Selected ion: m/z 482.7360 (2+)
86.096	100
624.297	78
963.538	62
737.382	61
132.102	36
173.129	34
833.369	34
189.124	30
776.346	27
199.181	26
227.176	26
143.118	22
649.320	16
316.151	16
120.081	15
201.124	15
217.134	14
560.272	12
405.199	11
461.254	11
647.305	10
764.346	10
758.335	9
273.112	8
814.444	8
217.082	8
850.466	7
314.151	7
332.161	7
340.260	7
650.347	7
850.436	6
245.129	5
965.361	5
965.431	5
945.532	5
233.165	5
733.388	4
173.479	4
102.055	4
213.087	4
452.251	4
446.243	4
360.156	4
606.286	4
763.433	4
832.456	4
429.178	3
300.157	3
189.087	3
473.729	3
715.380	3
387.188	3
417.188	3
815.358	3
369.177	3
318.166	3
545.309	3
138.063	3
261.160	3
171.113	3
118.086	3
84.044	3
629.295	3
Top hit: SLDPFSEGI
Match confidence: confident, 99%
PTMs: none
Formula: C43H65N9O16
Theoretical neutral mass: 963.4549 Da
Precursor error: +2.6 ppm
Explained intensity: 53%
Backbone bonds with an ion: 6 of 8
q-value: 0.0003
Peak labels:
  84.044 E-H2O immonium
  86.096 L/I immonium
  102.055 E immonium
  120.081 F immonium
  132.102 y1
  171.113 y2-H2O
  173.129 a2
  189.087 int. SE-CO
  189.124 y2
  201.124 b2
  213.087 int. DP
  217.082 int. SE
  217.134 int. PF-CO
  245.129 int. PF
  300.157 y3-H2O
  314.151 int. PFS-H2O
  316.151 b3
  318.166 y3
  332.161 int. PFS
  360.156 int. DPF
  387.188 y4-H2O
  405.199 y4
  473.729 p-H2O++
  560.272 b5
  629.295 b6-H2O
  647.305 b6
  649.320 y6
  758.335 b7-H2O
  764.346 y7
  776.346 b7
  815.358 b8-H2O
  833.369 b8

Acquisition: The sample was sourced from Homo sapiens. Sample details: run type: fraction series; strain: SK-N-MC expressing HLA-A*02:01; material: cells; health: Ewing sarcoma; treatment: untreated; extract: HLA class I peptides (bb7.2 immunoprecipitation); fraction: 7. Digestion: none; peptides measured without protease treatment. These spectra were measured on Orbitrap Fusion.